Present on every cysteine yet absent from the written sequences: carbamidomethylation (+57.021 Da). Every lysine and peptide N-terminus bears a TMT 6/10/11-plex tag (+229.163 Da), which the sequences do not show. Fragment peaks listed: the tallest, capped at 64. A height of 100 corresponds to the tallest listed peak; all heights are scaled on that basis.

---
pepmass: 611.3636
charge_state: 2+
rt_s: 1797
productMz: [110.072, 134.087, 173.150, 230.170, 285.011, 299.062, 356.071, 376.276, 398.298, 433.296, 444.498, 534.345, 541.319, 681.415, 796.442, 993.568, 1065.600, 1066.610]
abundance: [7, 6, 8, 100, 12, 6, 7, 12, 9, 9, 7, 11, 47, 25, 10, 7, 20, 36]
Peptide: PVDFTGK
Match confidence: 0.99
Other possibilities: none in contention
Elemental formula: C51[13C]8H94N10[15N]2O15
Calculated mass: 1220.7171 Da
Share of listed intensity explained: 66%
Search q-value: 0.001
Taxon: Danio rerio
Order taken from the database: P1-V2
Explained peaks:
mz,ion
230.170,tag ion
376.276,y_1
398.298,a_2
433.296,y_2
534.345,y_3
541.319,b_3
681.415,y_4
796.442,y_5

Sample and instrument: The origin of the sample is Danio rerio. The sample: material: liver; time: 21 days exposure. The digest was prepared with trypsin. Instrument: Q Exactive.